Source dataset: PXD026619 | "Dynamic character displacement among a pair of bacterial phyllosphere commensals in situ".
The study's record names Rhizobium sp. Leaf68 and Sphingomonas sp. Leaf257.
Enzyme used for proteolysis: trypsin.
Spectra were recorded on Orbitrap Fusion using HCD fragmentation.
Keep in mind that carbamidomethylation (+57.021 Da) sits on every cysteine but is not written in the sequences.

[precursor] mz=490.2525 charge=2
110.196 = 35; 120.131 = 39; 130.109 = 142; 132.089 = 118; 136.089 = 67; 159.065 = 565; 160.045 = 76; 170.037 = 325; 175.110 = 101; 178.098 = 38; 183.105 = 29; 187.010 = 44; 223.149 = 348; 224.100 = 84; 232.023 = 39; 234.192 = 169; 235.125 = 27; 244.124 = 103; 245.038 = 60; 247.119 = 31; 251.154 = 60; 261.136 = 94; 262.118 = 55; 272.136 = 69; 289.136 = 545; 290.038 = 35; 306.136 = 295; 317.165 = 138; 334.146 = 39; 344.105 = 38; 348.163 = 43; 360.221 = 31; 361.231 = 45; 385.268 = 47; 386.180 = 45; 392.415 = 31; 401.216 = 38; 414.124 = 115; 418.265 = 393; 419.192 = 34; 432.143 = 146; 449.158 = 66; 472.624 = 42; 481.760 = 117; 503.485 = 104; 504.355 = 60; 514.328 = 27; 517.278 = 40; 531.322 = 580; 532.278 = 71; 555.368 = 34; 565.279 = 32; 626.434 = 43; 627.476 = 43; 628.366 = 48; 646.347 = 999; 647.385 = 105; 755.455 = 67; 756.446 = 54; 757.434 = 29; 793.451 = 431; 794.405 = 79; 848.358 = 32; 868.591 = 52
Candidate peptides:
1) WFDLGVSR | 98%
PTMs: none; Elemental formula: C46H66N12O12; Theoretical neutral mass: 978.4923 Da; Explained intensity: 29%; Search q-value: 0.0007; Order not shown by the fragments: L4-G5, V6-R8
Matched peaks: 244.124 = int GVS | 334.146 = b2 | 361.231 = y3 | 401.216 = y4-NH3 | 531.322 = y5 | 628.366 = y6-H2O | 646.347 = y6 | 793.451 = y7